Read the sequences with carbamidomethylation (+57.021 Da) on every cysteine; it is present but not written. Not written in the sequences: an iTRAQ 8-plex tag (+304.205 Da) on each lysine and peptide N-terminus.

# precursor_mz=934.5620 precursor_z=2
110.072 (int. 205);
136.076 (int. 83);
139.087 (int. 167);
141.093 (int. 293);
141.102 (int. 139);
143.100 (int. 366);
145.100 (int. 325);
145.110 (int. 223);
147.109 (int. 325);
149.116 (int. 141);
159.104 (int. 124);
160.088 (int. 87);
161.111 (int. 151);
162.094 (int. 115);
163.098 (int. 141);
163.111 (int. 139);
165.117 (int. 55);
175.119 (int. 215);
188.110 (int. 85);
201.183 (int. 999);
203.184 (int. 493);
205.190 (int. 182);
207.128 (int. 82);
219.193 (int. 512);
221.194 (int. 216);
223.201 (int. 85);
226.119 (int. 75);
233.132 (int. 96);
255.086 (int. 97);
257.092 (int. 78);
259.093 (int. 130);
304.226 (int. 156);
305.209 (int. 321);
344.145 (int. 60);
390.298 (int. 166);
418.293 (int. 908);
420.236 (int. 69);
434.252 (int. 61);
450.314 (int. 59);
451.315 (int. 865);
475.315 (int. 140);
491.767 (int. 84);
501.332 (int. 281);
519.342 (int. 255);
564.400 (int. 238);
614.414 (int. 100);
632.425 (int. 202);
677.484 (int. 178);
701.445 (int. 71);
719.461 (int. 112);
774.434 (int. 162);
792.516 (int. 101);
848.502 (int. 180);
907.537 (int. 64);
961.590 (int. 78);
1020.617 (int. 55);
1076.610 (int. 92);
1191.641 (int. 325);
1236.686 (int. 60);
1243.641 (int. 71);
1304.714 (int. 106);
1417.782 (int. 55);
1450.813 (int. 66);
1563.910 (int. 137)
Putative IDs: {"LTLSELDDIIK": "99%"}
Modifications: only the fixed ones
Chemical formula: C70[13C]14H146N18[15N]2O26
Monoisotopic mass: 1867.1128 Da
Explained intensity: 40%
Backbone bonds with an ion: 10 of 10
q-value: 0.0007
Measured neutral mass: 1867.109 Da
Residues the ladder does not order: none
Ions assigned:
b1+	418.29
y1+	451.32
b8+	1191.64
whole tag	305.21
b2-H2O+	501.33
b2+	519.34
y2+	564.40
b3+	632.43
b5+	848.50
y3+	677.48
a1+	390.30
b4+	719.46
b9+	1304.71
y4+	792.52
b3-H2O+	614.41
b7+	1076.61
b6+	961.59
b4-H2O+	701.45
y10+	1450.81
y5+	907.54
LDD internal	344.15
y8+	1236.69
b10+	1417.78
y6+	1020.62

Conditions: Sample origin: Homo sapiens. Sample conditions: material: uterosacral ligament connective tissue. The proteins were cleaved with trypsin. Note that the instrument was Q Exactive.